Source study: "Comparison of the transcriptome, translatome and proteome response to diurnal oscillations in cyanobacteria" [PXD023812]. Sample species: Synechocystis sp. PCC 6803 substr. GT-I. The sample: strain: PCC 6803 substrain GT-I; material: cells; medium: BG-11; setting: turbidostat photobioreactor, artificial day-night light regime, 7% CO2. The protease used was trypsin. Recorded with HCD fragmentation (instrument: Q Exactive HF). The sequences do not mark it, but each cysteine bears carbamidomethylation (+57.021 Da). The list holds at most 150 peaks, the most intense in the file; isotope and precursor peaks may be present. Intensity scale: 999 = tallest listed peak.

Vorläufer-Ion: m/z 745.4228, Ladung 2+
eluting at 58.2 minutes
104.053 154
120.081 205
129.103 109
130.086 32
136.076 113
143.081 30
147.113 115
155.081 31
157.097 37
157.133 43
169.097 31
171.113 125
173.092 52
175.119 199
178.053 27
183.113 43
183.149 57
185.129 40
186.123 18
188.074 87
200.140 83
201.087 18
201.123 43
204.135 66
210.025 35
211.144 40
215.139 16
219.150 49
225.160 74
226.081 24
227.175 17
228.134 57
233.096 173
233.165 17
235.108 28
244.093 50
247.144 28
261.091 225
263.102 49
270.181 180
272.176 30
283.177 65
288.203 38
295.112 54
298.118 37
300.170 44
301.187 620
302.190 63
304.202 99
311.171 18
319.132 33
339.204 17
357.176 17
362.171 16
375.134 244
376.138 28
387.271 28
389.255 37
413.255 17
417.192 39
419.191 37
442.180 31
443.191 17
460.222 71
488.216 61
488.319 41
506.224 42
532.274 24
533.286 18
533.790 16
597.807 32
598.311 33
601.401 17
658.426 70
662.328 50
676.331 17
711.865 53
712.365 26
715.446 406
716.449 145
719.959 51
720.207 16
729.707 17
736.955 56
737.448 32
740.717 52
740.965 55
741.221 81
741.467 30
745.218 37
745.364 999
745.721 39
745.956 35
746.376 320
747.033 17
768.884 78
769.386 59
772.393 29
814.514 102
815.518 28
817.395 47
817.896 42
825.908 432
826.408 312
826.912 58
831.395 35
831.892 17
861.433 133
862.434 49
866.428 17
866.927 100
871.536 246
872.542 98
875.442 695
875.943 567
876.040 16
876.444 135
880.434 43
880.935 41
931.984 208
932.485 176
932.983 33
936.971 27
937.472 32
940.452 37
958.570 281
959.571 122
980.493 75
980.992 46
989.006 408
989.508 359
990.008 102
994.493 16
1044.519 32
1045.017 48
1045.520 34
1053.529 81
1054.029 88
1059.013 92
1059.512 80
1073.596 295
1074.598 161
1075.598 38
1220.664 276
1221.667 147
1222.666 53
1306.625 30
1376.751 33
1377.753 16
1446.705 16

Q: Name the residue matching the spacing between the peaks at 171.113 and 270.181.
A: The gap comes to 99.068. The residue that fits is valine (V), residue mass 99.068.

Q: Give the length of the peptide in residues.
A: Residue count: 15.

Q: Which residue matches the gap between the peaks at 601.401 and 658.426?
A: The distance between the peaks is 57.025, which fits the residue mass of glycine (G), 57.021.

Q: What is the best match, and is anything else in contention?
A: IGVFDSGVGGLTVLR
Estimated confidence: very high, 99%

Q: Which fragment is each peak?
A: [(715.45, "y7"), (1073.60, "y11"), (958.57, "y10"), (1220.66, "y12"), (871.54, "y9"), (120.08, "imm F"), (175.12, "y1"), (270.18, "b3"), (1074.60, "y11 13C"), (1221.67, "y12 13C"), (716.45, "y7 13C"), (171.11, "b2"), (959.57, "y10 13C"), (814.51, "y8"), (872.54, "y9 13C"), (658.43, "y6"), (228.13, "internal GGL"), (1222.67, "y12 13C2"), (488.32, "y4"), (1075.60, "y11 13C2"), (288.20, "y2"), (419.19, "internal GVFD"), (1376.75, "y14"), (815.52, "y8 13C"), (387.27, "y3"), (532.27, "b5"), (676.33, "b7"), (601.40, "y5"), (362.17, "internal VFD"), (1377.75, "y14 13C")]

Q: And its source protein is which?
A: Glutamate racemase (murI, P73737), residues 9 to 23.

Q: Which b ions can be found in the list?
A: b2, b3, b5 and b7.

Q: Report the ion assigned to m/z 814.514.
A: The ion y8 accounts for m/z 814.514: the last 8 residues (VGGLTVLR), charge 1+.